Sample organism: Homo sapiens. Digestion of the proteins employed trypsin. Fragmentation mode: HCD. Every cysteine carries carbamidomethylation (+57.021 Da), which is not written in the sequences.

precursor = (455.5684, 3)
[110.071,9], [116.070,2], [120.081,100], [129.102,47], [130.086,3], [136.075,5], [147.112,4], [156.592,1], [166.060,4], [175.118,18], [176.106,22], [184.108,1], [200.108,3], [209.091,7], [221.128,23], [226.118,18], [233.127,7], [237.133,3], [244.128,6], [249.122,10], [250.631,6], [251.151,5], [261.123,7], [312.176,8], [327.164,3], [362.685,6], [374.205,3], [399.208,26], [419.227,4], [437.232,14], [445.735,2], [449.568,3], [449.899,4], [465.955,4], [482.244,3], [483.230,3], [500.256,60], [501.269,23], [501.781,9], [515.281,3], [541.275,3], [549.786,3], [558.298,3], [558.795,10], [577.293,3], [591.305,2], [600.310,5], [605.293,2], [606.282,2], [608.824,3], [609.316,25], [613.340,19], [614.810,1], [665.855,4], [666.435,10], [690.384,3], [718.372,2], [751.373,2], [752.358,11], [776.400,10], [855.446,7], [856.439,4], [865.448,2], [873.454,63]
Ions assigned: 175.118 y1, 312.176 y2, 156.592 y2++, 399.208 y3, 200.108 y3++, 500.256 y4, 250.631 y4++, 613.340 y5, 776.400 y6, 873.454 y7, 437.232 y7++, 558.795 y9++, 609.316 y10++, 249.122 b2, 752.358 b6, 865.448 b7, 482.244 y4-H2O, 483.230 y4-NH3, 855.446 y7-H2O, 549.786 y9-H2O++, 600.310 y10-H2O++, 221.128 a2, 449.568 parent-H2O+++, 233.127 PY-CO internal, 244.128 N[Deamidated]K internal, 261.123 PY internal, 374.205 PYL internal, 110.071 Imm-H, 120.081 Imm-F, 136.075 Imm-Y, 449.899 parent-H2O+++ isotope
Proposed sequence: FTN[Deamidated]KPYLTSHR
How sure: secure
Mods: deamidation on N3
Elemental formula: C62H93N17O18
Calculated mass: 1363.6884 Da
Precursor error: -3.7 ppm
Intensity explained: 69%
Bonds covered: 9 of 10
Measured neutral mass: 1363.683 Da
Order taken from the database: N3-K4